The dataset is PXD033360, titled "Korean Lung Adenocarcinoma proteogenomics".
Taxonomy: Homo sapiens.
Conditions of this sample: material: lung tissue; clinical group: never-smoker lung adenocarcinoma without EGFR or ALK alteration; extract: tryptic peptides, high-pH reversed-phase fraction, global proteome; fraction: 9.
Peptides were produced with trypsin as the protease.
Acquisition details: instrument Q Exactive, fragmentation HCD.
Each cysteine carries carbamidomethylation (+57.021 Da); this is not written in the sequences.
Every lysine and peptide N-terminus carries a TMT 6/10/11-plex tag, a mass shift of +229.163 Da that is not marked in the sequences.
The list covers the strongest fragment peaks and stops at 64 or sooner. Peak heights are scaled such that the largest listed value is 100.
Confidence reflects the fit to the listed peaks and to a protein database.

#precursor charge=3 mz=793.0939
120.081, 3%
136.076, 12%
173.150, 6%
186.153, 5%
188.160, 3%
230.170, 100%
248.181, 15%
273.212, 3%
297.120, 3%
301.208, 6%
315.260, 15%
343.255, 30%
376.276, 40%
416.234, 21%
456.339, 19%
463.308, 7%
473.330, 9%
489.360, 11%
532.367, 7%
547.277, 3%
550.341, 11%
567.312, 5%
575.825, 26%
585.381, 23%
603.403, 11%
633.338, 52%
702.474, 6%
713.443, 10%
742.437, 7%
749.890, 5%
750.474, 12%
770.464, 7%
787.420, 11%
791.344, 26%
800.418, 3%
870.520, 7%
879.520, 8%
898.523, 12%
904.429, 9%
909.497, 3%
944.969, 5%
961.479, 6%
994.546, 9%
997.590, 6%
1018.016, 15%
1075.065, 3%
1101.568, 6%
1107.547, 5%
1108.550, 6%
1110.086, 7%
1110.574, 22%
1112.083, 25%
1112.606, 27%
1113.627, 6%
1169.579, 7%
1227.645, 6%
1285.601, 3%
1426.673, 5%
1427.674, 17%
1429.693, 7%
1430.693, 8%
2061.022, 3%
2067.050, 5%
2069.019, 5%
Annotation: y1 +K (376.276); y2 +L (489.360); y3 +N (603.403); y4 +F (750.474); y5 +E (879.520); y6 +D (994.546); y7^2 +R (575.825); y8^2 +D (633.338); y14^2 (961.479); y15^2 +L (1018.016); b1 +L (343.255); b2 +L (456.339); b3 +E (585.381); b4 +Q (713.443); b5 +G (770.464); b6 +Q (898.523); b7 +V (997.590); b8 +D (1112.606); b9 +D (1227.645); b11^2 +RD (749.890); b14^2 +EFN (944.969); y7-17^2 (567.312); a1 (315.260); a6 (870.520); precursor-17^3 (787.420); imm F (120.081); whole tag (230.170)
Match: LLEQGQVDDRDEFNLK - secure
Mods: only the fixed ones; Chemical formula: C98[13C]8H171N25[15N]2O34; Calculated monoisotopic mass: 2376.2691 Da; Mass error: -3.9 ppm; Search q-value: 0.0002; Protein match: Nesprin-1 (SYNE1, Q8NF91); Location: 7521-7536; Measured neutral mass: 2376.260 Da; Order not fixed by the main ion series: none